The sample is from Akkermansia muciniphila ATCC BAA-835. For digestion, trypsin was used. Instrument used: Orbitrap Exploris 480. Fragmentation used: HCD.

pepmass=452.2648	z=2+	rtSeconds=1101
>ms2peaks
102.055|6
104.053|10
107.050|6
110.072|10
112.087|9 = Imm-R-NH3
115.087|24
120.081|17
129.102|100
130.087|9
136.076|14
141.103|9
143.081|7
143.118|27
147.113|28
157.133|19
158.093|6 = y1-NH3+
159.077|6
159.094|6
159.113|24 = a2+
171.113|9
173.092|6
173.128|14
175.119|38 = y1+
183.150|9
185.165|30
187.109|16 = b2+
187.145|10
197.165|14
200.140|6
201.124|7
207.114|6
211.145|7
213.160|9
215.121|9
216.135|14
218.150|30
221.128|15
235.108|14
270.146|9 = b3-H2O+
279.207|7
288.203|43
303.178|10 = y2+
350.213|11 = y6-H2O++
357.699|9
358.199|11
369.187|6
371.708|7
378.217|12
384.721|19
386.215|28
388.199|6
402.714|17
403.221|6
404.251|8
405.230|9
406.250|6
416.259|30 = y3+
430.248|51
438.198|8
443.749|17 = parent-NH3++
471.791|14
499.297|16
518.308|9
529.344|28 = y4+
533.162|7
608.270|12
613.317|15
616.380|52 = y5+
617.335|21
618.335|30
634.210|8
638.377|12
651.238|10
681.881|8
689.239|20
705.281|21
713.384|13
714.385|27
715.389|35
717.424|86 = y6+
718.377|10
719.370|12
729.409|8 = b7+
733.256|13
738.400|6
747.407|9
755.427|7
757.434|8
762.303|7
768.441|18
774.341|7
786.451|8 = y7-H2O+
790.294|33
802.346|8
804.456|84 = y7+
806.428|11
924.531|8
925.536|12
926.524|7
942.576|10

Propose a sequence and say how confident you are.
VSTSLLQR (probable)

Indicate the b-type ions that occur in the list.
b2 and b7.

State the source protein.
Cell divisionFtsK/SpoIIIE (Amuc_2076, B2UPB4), residues 774 to 781.